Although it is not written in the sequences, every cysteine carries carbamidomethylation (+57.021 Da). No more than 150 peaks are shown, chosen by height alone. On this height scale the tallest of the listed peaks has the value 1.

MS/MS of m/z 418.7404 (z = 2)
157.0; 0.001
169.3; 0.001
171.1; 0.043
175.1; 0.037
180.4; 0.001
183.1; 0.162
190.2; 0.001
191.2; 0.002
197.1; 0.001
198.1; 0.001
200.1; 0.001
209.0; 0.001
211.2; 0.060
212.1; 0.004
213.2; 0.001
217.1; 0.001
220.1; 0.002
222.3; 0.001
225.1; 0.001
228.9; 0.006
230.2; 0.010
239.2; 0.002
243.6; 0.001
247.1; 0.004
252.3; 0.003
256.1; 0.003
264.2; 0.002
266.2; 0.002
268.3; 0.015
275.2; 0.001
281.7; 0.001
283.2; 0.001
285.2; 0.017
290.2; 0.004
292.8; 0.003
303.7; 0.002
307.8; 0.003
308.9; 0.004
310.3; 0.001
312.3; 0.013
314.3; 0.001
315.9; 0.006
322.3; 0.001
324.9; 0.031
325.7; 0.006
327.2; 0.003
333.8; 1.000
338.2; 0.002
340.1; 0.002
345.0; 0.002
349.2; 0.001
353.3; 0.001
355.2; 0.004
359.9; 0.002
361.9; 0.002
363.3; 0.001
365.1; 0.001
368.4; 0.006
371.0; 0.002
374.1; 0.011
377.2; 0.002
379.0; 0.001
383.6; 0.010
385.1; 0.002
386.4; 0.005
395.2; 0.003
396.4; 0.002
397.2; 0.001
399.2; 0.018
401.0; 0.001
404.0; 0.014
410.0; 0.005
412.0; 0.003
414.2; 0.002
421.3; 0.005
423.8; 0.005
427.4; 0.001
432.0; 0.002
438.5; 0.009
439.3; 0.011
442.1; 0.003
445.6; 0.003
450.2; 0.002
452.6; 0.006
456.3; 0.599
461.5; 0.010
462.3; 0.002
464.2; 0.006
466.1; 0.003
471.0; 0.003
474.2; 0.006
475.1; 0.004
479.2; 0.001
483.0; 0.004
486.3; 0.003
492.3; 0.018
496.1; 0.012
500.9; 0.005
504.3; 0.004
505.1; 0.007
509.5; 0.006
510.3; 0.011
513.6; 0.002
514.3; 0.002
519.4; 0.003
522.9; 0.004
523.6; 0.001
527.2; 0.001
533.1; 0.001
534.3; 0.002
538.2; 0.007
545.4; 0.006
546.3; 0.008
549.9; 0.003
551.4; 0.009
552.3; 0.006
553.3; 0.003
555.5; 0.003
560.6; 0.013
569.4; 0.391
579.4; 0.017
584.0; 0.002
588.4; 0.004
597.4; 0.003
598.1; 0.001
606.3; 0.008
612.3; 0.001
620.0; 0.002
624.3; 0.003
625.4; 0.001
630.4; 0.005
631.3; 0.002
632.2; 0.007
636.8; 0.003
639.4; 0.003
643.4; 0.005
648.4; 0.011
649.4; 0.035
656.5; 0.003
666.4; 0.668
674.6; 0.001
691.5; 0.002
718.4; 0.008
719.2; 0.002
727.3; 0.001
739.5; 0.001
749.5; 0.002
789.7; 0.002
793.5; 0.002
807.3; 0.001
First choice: AVPLGSHR
Estimated confidence: secure
Chemical formula: C36H61N13O10 | Theoretical neutral mass: 835.4664 Da | Explained intensity: 78% | Bonds covered: 4 of 7 | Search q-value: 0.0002 | Neutral mass: 835.466 Da | Residues whose order the peaks leave open: A1-V2, G5-H7
Labelled peaks:
  171.1 b2
  175.1 y1
  324.9 y6-H2O^2+
  333.8 y6^2+
  456.3 y4
  569.4 y5
  649.4 y6-NH3
  666.4 y6

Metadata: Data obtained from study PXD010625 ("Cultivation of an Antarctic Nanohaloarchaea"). Sample details: run type: fraction series; organism: Candidatus Nanohaloarchaeum antarcticus with Halorubrum lacusprofundi (enrichment co-culture); material: cells (whole cell protein extract); extract: SDS-PAGE gel slice, in-gel trypsin digest; fraction: gel slice 52-95 kDa. The protein sample was treated with trypsin for digestion. Acquisition was done on Orbitrap Fusion Lumos. Fragment masses are of low resolution, good to about 0.5 m/z.